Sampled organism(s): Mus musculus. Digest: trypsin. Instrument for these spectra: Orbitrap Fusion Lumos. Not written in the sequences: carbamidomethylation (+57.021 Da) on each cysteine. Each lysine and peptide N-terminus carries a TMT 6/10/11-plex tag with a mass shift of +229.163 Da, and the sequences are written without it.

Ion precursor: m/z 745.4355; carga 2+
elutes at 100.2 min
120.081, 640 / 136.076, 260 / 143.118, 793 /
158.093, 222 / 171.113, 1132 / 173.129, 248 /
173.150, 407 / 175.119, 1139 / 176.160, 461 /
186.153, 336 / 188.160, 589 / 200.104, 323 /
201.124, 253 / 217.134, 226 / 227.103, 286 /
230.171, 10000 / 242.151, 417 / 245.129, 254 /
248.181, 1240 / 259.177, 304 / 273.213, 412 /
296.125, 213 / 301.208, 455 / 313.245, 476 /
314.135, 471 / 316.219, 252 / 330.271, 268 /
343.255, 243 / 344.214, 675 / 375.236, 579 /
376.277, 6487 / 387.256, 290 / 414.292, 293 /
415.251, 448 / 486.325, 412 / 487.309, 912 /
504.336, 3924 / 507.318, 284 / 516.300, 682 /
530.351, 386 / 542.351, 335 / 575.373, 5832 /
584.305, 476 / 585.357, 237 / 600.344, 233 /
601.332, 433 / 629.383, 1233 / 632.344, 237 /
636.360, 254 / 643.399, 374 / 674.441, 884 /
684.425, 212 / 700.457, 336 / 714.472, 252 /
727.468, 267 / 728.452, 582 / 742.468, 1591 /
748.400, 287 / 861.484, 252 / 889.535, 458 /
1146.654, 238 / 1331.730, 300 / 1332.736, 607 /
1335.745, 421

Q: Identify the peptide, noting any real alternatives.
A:
1. NATLLFPESIR | firm, 99%

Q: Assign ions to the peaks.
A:
m/z 230.17: intact tag
m/z 742.47: b5
m/z 629.38: b4
m/z 175.12: y1
m/z 516.30: b3
m/z 344.21: b1
m/z 120.08: F immonium
m/z 375.24: y3
m/z 584.31: y5-NH3
m/z 889.54: b6
m/z 415.25: b2
m/z 601.33: y5
m/z 387.26: a2
m/z 748.40: y6
m/z 316.22: a1
m/z 861.48: y7
m/z 714.47: a5
m/z 1146.65: y10
m/z 158.09: y1-NH3

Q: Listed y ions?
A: y1, y3, y5, y6, y7 and y10.

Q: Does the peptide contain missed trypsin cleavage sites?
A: Zero.

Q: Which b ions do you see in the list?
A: b1, b2, b3, b4, b5 and b6.